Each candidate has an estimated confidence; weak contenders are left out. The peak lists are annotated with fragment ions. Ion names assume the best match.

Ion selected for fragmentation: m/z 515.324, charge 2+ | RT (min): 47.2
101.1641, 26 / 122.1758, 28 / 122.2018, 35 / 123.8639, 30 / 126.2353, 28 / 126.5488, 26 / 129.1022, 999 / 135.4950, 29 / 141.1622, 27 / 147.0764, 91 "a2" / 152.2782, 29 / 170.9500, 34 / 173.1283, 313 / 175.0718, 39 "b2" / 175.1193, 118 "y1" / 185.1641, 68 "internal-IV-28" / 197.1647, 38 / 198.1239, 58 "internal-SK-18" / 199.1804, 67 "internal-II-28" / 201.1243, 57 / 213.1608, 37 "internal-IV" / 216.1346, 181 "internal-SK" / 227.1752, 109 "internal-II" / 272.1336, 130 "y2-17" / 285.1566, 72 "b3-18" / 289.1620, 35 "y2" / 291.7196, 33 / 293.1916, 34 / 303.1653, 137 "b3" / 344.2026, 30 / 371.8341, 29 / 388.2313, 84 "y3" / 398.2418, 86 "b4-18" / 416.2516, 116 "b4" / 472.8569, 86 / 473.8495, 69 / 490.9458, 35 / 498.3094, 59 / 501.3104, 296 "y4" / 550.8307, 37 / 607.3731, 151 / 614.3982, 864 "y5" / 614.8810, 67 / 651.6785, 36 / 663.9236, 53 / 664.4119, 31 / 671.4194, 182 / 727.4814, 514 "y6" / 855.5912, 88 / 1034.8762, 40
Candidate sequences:
- SSKIIIVNR (confidence 0.99)
Calculated mass: 1028.6342 Da
Share of listed intensity explained: 53%
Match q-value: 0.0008
Protein match: 2-hydroxyacyl-CoA lyase 2 (ILVBL, A1L0T0)
Position in protein: 367-375
Organism: Homo sapiens
Order not fixed by the main ion series: none

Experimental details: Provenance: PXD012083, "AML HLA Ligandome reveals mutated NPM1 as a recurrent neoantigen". Species sampled: Homo sapiens. Recorded for this sample: material: peripheral blood mononuclear cells; clinical group: acute myeloid leukemia; extract: HLA-bound peptides (immunoprecipitation). Peptides analyzed as is, no protease digest. Which fragmentation method? HCD.